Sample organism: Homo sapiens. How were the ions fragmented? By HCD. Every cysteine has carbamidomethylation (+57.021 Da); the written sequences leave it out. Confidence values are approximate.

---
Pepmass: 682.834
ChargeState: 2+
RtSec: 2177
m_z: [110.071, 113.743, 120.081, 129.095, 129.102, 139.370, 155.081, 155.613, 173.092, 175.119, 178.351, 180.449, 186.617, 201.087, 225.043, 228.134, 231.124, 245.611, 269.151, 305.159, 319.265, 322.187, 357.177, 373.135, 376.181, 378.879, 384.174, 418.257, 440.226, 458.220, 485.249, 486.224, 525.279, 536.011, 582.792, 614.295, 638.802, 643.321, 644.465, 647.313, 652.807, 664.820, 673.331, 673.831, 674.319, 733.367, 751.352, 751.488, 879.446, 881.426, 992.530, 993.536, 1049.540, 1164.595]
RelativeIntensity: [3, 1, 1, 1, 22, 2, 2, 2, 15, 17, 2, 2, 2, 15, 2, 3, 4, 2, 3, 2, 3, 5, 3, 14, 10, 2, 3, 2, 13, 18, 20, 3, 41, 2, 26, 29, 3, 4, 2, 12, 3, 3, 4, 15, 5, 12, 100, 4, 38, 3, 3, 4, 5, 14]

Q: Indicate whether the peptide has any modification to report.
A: No, none to report.

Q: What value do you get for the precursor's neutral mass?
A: The m/z less the proton mass (1.00728), all multiplied by 2, is 1363.653 Da.

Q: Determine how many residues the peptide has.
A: 11 amino acid residues.

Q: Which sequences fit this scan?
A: AEDGLKHEYFR - 99%

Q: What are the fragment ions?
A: y5 = 751.35; y8++ = 525.28; y6 = 879.45; y4 = 614.30; y9++ = 582.79; y3 = 485.25; y1 = 175.12; b2 = 201.09; a2 = 173.09; p-H2O++ = 673.83; b4 = 373.14; y6++ = 440.23; y10++ = 647.31; b7-H2O = 733.37; y5++ = 376.18; y2 = 322.19; p-NH3++ = 674.32; y7 isotope = 993.54; b5 = 486.22; y7 = 992.53; H immonium = 110.07; y10-NH3++ = 638.80; y2-NH3 = 305.16; F immonium = 120.08

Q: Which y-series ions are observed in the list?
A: y1, y2, y3, y4, y5, y6, y7, y8, y9 and y10.

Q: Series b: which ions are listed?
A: b2, b4 and b5.